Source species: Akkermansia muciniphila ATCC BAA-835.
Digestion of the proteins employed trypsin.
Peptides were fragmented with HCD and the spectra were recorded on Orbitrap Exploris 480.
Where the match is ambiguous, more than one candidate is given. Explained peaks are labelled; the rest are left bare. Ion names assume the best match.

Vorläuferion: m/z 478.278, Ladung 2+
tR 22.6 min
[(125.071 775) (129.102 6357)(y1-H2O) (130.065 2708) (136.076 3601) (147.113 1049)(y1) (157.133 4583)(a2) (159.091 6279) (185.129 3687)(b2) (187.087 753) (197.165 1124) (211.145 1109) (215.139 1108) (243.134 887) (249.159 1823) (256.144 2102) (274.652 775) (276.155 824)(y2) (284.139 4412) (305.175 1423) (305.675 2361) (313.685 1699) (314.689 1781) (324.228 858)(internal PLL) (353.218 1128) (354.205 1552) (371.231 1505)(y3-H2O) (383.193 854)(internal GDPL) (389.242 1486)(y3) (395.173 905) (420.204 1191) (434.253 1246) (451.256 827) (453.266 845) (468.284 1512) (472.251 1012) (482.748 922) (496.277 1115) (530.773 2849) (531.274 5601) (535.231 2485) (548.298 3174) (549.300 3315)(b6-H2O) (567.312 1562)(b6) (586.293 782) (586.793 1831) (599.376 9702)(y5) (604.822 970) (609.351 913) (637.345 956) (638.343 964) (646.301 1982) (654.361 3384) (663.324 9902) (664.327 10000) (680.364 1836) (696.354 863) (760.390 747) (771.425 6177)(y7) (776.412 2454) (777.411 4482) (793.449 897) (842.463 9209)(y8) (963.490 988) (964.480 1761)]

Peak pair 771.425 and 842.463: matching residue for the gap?
The match is alanine (A): gap 71.038, residue mass 71.037.

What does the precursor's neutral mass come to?
954.541 Da, where the mass equals 2 times (m/z − 1.00728).

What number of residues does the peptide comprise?
A total of 9 residues.

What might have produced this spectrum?
#1 IAGDPLLEK (prob. 0.99)
Further peaks fit a co-eluting peptide: KLEPWIDNMRK (3+, m/z 477.26): y3 434.253, b4 468.284, y4 548.298, b5 654.361, y5 663.324, y6 776.412